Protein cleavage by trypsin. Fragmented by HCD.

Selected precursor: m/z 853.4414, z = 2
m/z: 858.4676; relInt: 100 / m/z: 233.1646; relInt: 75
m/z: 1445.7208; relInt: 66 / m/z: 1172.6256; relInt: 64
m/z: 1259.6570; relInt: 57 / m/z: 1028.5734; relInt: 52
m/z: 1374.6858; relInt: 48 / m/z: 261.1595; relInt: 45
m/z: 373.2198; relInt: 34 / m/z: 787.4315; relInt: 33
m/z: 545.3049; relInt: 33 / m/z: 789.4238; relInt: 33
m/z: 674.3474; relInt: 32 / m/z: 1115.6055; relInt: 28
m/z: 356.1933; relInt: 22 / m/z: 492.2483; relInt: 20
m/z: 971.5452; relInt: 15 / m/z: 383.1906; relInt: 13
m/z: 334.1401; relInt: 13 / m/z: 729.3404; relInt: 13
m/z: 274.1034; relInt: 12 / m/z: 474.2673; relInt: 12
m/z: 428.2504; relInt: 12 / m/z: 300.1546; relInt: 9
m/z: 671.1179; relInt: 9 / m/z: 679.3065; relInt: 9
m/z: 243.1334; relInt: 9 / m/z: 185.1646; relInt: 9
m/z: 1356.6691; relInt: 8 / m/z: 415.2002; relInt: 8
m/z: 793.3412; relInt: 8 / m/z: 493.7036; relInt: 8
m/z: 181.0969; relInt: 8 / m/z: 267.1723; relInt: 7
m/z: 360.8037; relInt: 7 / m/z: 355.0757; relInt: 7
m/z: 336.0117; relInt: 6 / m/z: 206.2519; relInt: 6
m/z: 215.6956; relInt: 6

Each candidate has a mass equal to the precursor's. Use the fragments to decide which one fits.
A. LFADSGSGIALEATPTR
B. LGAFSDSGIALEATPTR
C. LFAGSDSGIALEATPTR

Answer: A, LFADSGSGIALEATPTR. b and y ion matches: 14 for A, 9 for B and 12 for C.

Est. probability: 99%
Fragment annotation: 233.1646 -> a2, 243.1334 -> internal LE, 261.1595 -> b2, 274.1034 -> internal ADS, 300.1546 -> internal TPT, 334.1401 -> internal FAD, 356.1933 -> y3-NH3, 373.2198 -> y3, 474.2673 -> y4, 545.3049 -> y5, 674.3474 -> y6, 787.4315 -> y7, 858.4676 -> y8, 971.5452 -> y9, 1028.5734 -> y10, 1115.6055 -> y11, 1172.6256 -> y12, 1259.6570 -> y13, 1356.6691 -> y14-H2O, 1374.6858 -> y14, 1445.7208 -> y15